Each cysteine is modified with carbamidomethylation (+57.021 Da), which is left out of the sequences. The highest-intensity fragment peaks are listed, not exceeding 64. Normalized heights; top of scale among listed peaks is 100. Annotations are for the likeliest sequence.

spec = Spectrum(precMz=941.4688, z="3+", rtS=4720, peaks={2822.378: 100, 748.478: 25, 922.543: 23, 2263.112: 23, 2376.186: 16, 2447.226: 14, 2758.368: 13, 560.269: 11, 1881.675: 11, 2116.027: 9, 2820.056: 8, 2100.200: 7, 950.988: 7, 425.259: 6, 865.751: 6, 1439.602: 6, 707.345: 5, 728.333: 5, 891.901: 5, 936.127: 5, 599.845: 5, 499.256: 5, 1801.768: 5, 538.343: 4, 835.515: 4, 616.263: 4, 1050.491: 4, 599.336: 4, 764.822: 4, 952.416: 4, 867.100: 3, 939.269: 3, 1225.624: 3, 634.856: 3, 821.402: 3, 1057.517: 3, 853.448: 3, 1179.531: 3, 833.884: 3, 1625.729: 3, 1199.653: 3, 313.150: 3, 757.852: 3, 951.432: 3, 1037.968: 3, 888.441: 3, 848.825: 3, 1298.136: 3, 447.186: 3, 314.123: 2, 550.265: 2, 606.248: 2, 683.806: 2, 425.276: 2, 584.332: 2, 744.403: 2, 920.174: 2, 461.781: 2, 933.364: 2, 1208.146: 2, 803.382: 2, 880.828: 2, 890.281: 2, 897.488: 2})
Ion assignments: prec 2822.378 | y6 748.478 | y8 922.543 | y19 2263.112 | y20 2376.186 | y21 2447.226 | b5 560.269 | y18 2116.027 | y3 425.259 | b6 707.345 | y4 538.343 | y7 835.515 | y10++ 599.336 | y11++ 634.856 | b14 1625.729 | b18++ 1037.968 | b4 447.186 | y8++ 461.781
Best hit: VEM(+15.99)ALFTDHTYTEAFQSSPLIHLR
Confidence in the match: probable, 90%
Other candidates: none found
Modifications: oxidation on M3; Calculated monoisotopic mass: 2821.3745 Da; Cleavages seen: 11 of 23; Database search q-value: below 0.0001; Precursor neutral mass: 2821.385 Da; Order not fixed by the main ion series: V1-M3, T7-E13, F15-Q16, P19-L20, H22-R24

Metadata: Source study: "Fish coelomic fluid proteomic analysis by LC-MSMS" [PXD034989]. Cleaved with trypsin. Data acquired on timsTOF Pro.